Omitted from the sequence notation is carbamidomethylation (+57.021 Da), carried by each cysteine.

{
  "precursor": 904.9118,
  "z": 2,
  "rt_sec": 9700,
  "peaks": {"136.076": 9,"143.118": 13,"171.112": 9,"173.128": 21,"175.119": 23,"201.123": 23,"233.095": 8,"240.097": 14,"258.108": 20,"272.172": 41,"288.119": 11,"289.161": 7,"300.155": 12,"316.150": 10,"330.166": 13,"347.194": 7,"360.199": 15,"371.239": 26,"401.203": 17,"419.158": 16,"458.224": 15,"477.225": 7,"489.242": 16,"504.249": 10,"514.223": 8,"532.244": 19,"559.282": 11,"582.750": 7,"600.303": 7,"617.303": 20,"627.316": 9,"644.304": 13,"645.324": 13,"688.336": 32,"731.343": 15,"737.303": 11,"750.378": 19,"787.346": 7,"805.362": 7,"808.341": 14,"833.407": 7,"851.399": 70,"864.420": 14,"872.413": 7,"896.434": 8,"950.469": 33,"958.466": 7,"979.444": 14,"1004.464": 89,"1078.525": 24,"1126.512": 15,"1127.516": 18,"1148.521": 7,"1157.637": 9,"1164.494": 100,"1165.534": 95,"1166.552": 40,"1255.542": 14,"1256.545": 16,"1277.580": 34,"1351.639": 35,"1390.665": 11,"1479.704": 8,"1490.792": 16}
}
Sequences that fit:
#1 MTGELICPVAMENGMR [99%]
Precursor error: +0.1 ppm | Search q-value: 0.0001 | Precursor neutral mass: 1807.809 Da | Order taken from the database: M1-T2, G3-E4, P8-V9, M11-E12, N13-M15
Peak annotations: y1 +R (175.119), y4 +NGM (477.225), y6 +ME (737.303), y7 +A (808.341), y9 +PV (1004.464), y10 +C (1164.494), y10(2+) (582.750), y11 +I (1277.580), y12 +L (1390.665), b2 +MT (233.095), b4 +GE (419.158), b5 +L (532.244), b6 +I (645.324), b7 +C (805.362), b6-H2O (627.316), b7-H2O (787.346), a5 (504.249), TGE internal (288.119), GEL internal (300.155), TGEL internal (401.203)
Further peaks fit a co-eluting peptide: SLEQWSQVYAQEANR (2+, m/z 904.94): b2 (201.123), y2 (289.161), b3 (330.166), y3 (360.199), b4 (458.224), y4 (489.242), y5 (617.303), b5 (644.304), y6 (688.336), y7 (851.399), y8 (950.469), b8 (958.466), y9 (1078.525), y11 (1351.639), y12 (1479.704)

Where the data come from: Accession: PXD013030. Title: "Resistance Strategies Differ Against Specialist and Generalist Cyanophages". Sample conditions: organism: Synechococcus; treatment: uninfected. The protein sample was treated with trypsin for digestion. The spectra come from Q Exactive, and fragmentation was by HCD.